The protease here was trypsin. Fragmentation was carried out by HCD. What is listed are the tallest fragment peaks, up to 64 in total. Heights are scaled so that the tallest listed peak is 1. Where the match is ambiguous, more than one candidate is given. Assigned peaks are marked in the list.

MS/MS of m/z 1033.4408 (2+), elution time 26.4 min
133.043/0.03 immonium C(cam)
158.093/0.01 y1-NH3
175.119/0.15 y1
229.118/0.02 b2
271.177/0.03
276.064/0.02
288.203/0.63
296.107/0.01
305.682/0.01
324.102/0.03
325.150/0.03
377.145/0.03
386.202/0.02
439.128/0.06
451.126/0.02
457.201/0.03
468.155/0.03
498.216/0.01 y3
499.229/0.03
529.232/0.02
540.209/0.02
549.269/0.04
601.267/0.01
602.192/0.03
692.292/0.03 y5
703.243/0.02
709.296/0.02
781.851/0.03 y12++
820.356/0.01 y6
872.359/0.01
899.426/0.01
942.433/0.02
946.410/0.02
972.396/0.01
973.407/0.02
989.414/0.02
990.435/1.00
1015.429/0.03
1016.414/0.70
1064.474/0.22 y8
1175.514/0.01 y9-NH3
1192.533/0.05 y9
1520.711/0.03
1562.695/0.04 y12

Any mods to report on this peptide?
Yes: carbamidomethylation on C3 and carbamidomethylation on C14.

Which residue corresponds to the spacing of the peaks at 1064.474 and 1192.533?
For a gap of 128.059, the match is glutamine (Q), with residue mass 128.059.

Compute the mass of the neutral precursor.
First m/z − 1.00728, then × 2: 2064.867 Da.

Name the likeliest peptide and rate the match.
  VEC[Carbamidomethyl]DPSWQPFQGHC[Carbamidomethyl]YR, 99%

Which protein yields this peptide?
C-type mannose receptor 2 (Mrc2, Q64449), residues 379 to 394.

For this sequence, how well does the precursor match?
Compared with the calculated m/z (1033.4358), the error amounts to +4.8 ppm.

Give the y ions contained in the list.
y1, y3, y5, y6, y8, y9 and y12.